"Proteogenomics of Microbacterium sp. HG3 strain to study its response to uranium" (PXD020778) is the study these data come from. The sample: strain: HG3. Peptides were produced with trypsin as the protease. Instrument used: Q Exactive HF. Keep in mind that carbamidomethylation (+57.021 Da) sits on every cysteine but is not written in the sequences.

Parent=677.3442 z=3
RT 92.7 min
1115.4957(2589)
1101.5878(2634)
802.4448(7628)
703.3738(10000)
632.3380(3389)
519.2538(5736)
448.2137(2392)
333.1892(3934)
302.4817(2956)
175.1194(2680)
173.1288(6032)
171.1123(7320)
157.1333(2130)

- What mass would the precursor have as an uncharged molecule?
  (m/z − 1.00728) × 3 = 2029.011 Da.

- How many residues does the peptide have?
  It has 20 residues.

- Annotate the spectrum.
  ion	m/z
y1	175.1194
y3	333.1892
y4	448.2137
y5	519.2538
y6	632.3380
y7	703.3738
y8	802.4448
y11	1101.5878
b2	171.1123
b11	1115.4957

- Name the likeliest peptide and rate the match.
  IGSANMAFHDAIVALADSAR (very strong)

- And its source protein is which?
  GntR family transcriptional regulator (PWF71_02215, A0AAJ5VC51, Microbacterium maritypicum), residues 120 to 139; number of other genes with the same peptide: 1.

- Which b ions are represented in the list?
  b2 and b11.

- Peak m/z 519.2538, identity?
  m/z 519.2538 represents y5, namely the last 5 residues (ADSAR), charge 1+.